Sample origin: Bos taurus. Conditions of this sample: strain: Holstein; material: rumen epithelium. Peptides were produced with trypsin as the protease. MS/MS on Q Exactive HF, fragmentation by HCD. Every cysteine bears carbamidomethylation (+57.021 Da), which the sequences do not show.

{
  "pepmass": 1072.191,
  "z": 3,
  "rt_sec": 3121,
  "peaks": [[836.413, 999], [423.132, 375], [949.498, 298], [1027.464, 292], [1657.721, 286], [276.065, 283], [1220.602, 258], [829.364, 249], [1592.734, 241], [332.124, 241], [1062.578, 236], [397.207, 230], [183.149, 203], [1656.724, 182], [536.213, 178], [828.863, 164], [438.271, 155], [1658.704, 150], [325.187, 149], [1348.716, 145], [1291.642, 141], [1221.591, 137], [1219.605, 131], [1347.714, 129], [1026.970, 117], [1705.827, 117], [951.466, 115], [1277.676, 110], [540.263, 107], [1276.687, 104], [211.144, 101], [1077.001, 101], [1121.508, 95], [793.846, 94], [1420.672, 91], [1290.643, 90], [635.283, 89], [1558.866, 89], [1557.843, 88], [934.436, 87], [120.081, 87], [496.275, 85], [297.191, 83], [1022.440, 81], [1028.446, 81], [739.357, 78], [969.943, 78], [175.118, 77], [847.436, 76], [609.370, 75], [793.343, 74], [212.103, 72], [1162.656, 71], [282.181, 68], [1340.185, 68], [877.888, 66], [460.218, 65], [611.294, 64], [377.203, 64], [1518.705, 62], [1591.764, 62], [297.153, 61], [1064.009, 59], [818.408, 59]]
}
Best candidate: DCFIVYQ(deam)GHHGDVGAPIADVILPGAAYTEK (prob. 0.75); else another sequence or form (prob. 0.25)
Neutral mass: 3213.551 Da
Fragment assignments:
120.081 → immonium F
183.149 → int. PI-CO
211.144 → int. PI
276.065 → b2
282.181 → int. API
297.153 → y5-H2O++
325.187 → int. VGAP
377.203 → y3
397.207 → int. PIAD
423.132 → b3
460.218 → int. PGAAY
496.275 → int. PIADV
536.213 → b4
540.263 → y4
611.294 → y5
635.283 → b5
739.357 → y7
793.846 → b14++
818.408 → y8-H2O
829.364 → b15++
836.413 → y8
877.888 → b16++
934.436 → b17++
949.498 → y9
969.943 → b18++
1027.464 → b19++
1062.578 → y10
1077.001 → b20++
1276.687 → y12
1290.643 → y25++
1340.185 → y26++
1347.714 → y13
1348.716 → y13 M+1
1557.843 → y15
1657.721 → b15